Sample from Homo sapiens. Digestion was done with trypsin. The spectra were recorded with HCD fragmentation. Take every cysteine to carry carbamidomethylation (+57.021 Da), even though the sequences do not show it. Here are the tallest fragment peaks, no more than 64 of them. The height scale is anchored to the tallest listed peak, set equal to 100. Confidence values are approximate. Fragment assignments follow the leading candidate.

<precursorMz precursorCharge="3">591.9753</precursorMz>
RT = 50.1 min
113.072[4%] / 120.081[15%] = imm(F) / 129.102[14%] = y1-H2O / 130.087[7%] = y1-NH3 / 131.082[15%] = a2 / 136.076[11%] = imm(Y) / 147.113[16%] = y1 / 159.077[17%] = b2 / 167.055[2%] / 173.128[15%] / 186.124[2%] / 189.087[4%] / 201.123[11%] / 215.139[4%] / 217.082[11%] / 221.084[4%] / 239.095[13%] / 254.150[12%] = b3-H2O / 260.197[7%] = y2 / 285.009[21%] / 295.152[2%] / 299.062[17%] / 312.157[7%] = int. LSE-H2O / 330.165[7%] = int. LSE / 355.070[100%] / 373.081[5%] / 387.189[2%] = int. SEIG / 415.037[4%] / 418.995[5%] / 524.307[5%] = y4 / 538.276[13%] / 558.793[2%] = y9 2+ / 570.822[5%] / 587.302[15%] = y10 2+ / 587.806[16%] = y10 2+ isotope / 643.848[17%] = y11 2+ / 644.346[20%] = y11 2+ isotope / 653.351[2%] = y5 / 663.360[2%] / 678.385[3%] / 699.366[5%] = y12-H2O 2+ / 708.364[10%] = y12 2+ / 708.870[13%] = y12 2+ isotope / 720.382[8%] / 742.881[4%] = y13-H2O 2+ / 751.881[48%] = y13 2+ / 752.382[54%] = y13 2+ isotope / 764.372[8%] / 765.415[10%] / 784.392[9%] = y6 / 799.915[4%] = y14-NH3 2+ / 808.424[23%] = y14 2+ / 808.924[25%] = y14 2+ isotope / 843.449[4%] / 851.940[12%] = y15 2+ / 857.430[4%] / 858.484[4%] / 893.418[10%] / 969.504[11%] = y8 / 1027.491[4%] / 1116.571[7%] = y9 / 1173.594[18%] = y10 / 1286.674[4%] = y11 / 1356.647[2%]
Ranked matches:
1. ASLSEIGFGKMETYIK, probability 99%
Formula: C80H128N18O25S
Calculated monoisotopic mass: 1772.9019 Da
Error: +1.2 ppm
Intensity explained: 60%
Protein match: Cyclin-dependent kinase 17 (CDK17, Q00537)
Residues: 179-194
Measured neutral mass: 1772.904 Da
Residues the ladder does not order: G9-K10, T13-Y14